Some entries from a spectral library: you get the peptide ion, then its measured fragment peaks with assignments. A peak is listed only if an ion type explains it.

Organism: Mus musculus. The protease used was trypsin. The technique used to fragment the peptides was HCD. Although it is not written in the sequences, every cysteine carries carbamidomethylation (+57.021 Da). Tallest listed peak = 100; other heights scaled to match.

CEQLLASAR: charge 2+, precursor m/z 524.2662
```text
* 84.045,19% = imm(E-18)
* 86.097,100% = imm(L/I)
* 101.072,17% = imm(Q)
* 102.055,11% = imm(E)
* 112.087,9% = imm(R-17)
* 133.043,14% = a1
* 158.092,7% = y1-17
* 175.119,46% = y1
* 262.085,21% = a2
* 290.080,18% = b2
* 333.188,10% = y3
* 404.228,22% = y4
* 418.138,19% = b3
* 515.260,8% = p-18^2+
* 517.311,30% = y5
* 630.394,22% = y6
* 758.453,18% = y7
```
Probability: 0.99

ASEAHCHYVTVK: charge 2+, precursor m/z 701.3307
```text
* 110.072,46% = imm(H)
* 129.102,64% = y1-18
* 130.086,39% = y1-17
* 136.075,18% = imm(Y)
* 147.113,83% = y1
* 246.181,19% = y2
* 347.229,35% = y3
* 478.688,29% = b8^2+
* 522.257,35% = y8^2+
* 528.222,37% = b9^2+
* 557.779,41% = y9^2+
* 569.740,100% = b10-18^2+
* 578.746,44% = b10^2+
* 619.270,27% = b11-18^2+
* 628.274,38% = b11^2+
* 656.258,30% = b6
* 665.803,18% = y11^2+
* 692.329,65% = p-18^2+
* 746.411,17% = y6
* 906.437,34% = y7
* 1043.498,17% = y8
* 1055.432,26% = b9
```
Probability: 0.99

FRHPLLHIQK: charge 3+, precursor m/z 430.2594
```text
* 101.071,21% = imm(Q)
* 110.071,89% = imm(H)
* 120.081,29% = imm(F)
* 129.102,100% = y1-18
* 130.086,65% = y1-17
* 147.113,94% = y1
* 258.144,28% = y2-17
* 275.171,16% = y2
* 287.147,19% = b2-17
* 304.177,37% = b2
* 364.233,18% = int LLH
* 388.253,14% = y3
* 424.770,16% = y7^2+
* 441.235,58% = b3
* 451.260,66% = b7^2+
* 525.314,19% = y4
* 638.394,17% = y5
* 651.369,15% = b5
* 764.452,44% = b6
```
Probability: 0.99